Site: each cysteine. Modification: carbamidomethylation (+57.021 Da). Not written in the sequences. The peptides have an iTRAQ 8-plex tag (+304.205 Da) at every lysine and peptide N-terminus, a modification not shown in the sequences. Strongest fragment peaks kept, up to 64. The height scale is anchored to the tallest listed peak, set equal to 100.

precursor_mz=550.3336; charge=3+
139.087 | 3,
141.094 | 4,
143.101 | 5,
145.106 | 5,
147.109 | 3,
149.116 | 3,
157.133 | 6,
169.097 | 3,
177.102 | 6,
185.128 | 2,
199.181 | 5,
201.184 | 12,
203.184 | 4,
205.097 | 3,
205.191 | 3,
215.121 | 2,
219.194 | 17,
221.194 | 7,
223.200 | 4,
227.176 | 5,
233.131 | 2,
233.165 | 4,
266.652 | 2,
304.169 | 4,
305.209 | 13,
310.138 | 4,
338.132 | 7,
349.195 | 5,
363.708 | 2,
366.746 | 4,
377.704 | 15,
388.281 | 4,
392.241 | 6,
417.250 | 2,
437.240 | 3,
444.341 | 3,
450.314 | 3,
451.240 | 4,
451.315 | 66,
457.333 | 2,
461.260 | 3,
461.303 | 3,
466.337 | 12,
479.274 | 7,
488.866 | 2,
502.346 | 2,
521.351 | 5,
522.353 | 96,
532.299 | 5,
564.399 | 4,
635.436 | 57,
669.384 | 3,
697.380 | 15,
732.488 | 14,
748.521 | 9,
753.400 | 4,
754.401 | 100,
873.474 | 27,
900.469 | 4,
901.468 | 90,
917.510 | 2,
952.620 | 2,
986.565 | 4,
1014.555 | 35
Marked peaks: 451.32 (y1 +K); 522.35 (y2 +A); 635.44 (y3 +L); 748.52 (y4 +L); 392.24 (b1 +S); 479.27 (b2 +S); 697.38 (b4 +AF); 754.40 (b5 +G); 901.47 (b6 +F); 1014.56 (b7 +L); 461.26 (b2-H2O); 532.30 (b3-H2O); 669.38 (a4); 873.47 (a6); 157.13 (internal LA-CO); 177.10 (internal FG-CO); 185.13 (internal LA); 199.18 (internal LL-CO); 205.10 (internal FG); 227.18 (internal LL); 305.21 (intact tag)
Shortlist: {"SSAFGFLLAK": 0.99}
Modifications: only the fixed ones | Molecular formula: C64[13C]14H125N17[15N]2O19 | Monoisotopic mass: 1647.9810 Da | Intensity explained: 73% | Cleavages seen: 8 of 9 | Observed mass: 1647.979 Da

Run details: Sampled organism(s): Phaeodactylum tricornutum. Trypsin digestion, iTRAQ 8-plex labelling, fractionation, IMAC phosphopeptide enrichment for phospho runs, LC-MS/MS on LTQ Orbitrap Velos or Velos Pro. Enzyme used for proteolysis: trypsin. Instrument used: LTQ Orbitrap Velos.